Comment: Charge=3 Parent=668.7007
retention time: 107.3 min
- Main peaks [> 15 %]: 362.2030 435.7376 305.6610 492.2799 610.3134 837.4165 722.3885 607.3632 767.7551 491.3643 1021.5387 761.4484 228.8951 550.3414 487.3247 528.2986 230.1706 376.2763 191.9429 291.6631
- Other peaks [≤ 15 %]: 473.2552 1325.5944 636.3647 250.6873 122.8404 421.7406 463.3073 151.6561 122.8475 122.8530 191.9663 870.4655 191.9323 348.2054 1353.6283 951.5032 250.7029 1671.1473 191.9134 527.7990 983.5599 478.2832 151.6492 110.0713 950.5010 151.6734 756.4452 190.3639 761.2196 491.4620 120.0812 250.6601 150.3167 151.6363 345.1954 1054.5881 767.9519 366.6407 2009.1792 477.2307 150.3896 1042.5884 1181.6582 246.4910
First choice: (tmt)-DQHLFLALDDGSSK(tmt) (high)
Modifications: a TMT 6/10/11-plex tag on the N-terminus and a TMT 6/10/11-plex tag on K14; Mass error: +3.6 ppm; Backbone bonds with an ion: 13 of 13; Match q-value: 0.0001; Protein match: Iron-sulfur cluster biosynthesis family protein (BWR10_13745, A0A2A5L652); Taxon: Lacticaseibacillus rhamnosus; Stretches of unproven order: none
Labelled peaks: y1 (376.2763), y2 (463.3073), y3 (550.3414), y4 (607.3632), y5 (722.3885), y6 (837.4165), y7 (950.5010), y8 (1021.5387), b1 (345.1954), b2 (473.2552), b3 (610.3134), b3^2 (305.6610), b4^2 (362.2030), b5 (870.4655), b5^2 (435.7376), b6 (983.5599), b6^2 (492.2799), b7 (1054.5881), b7^2 (527.7990), H immonium (110.0713), F immonium (120.0812), cleaved tag (230.1706), y7 iso1 (951.5032)

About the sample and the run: Taxon: Lacticaseibacillus rhamnosus. Conditions of this sample: strain: BS-Pro-8 (KCTC 15876BP); material: bacterial vesicles (extracellular vesicles and cell-derived vesicles, pooled); method: TMT 6-plex, nano-LC C18, Orbitrap Exploris 480; tmt channels: extracellular vesicles and cell-derived vesicles. Proteins were cut into peptides with trypsin. Fragmentation mode: HCD.